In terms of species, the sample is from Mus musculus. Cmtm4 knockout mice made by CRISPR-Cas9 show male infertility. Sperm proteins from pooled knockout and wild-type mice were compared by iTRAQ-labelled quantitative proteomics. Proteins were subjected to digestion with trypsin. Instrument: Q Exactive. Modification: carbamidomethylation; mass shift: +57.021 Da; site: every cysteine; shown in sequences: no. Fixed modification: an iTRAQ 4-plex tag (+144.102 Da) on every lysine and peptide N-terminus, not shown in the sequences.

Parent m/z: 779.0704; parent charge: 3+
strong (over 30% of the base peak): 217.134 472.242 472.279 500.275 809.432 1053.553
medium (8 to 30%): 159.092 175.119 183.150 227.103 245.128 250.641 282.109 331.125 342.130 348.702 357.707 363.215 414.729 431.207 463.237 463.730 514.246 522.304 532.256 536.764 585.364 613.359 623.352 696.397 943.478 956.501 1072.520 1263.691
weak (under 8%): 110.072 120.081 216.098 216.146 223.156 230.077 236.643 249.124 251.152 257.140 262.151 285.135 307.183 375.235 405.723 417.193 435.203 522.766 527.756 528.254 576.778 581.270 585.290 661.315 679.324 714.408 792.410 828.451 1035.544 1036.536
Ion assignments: 175.119 -> y1, 262.151 -> y2, 375.235 -> y3, 522.304 -> y4, 623.352 -> y5, 809.432 -> y6, 956.501 -> y7, 1053.553 -> y8, 1263.691 -> y10, 216.146 -> b1, 363.215 -> b2, 500.275 -> b3, 250.641 -> b3²⁺, 613.359 -> b4, 307.183 -> b4²⁺, 714.408 -> b5, 357.707 -> b5²⁺, 828.451 -> b6, 414.729 -> b6²⁺, 943.478 -> b7, 472.242 -> b7²⁺, 1072.520 -> b8, 536.764 -> b8²⁺, 585.290 -> b9²⁺, 245.128 -> y2-NH3, 792.410 -> y6-NH3, 1035.544 -> y8-H2O, 1036.536 -> y8-NH3, 696.397 -> b5-H2O, 348.702 -> b5-H2O²⁺, 405.723 -> b6-H2O²⁺, 463.237 -> b7-H2O²⁺, 463.730 -> b7-NH3²⁺, 527.756 -> b8-H2O²⁺, 528.254 -> b8-NH3²⁺, 576.778 -> b9-NH3²⁺, 472.279 -> a3, 585.364 -> a4, 216.098 -> internal-TN, 223.156 -> internal-HI-CO, 227.103 -> internal-EP, 230.077 -> internal-ND, 249.124 -> internal-TF, 251.152 -> internal-HI, 257.140 -> internal-FH-CO, 285.135 -> internal-FH, 331.125 -> internal-TND, 342.130 -> internal-DEP, 417.193 -> internal-FWT-H2O, 431.207 -> internal-PFW, 435.203 -> internal-FWT, 532.256 -> internal-PFWT, 679.324 -> internal-PFWTF, 110.072 -> immonium H, 120.081 -> immonium F, 159.092 -> immonium W
Match: AFHITNDEPIPFWTFLSR
Match confidence: almost certain, 99%
Modified residues: only the fixed ones
Formula: C109[13C]3H159N26[15N]O28
Precursor mass error: -1.1 ppm
Bond coverage: 17 of 17
Protein match: Sterol-4-alpha-carboxylate 3-dehydrogenase, decarboxylating (Nsdhl, Q9R1J0)
Protein positions: 253-270
Taxon: Mus musculus
Residues the ladder does not order: none